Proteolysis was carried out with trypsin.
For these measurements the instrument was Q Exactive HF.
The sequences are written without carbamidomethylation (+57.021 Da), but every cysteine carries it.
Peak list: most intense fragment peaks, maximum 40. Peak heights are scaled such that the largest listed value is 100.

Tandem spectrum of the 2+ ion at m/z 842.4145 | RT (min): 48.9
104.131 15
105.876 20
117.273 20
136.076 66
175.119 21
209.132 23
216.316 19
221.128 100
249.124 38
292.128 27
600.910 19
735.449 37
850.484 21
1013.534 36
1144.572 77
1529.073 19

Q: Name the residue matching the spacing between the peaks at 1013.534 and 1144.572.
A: The distance between the peaks is 131.038, which fits the residue mass of methionine (M), 131.040.

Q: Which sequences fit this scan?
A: TFYQMYDKGLVYR 0.99

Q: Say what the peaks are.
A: 136.076 Imm-Y, 175.119 y1, 221.128 a2, 249.124 b2, 292.128 int YQ, 735.449 y6, 850.484 y7, 1013.534 y8, 1144.572 y9

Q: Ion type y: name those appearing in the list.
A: y1, y6, y7, y8 and y9.

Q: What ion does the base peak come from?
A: At m/z 221.128 the ion is a2, which denotes the first 2 residues (TF), charge 1+, minus CO.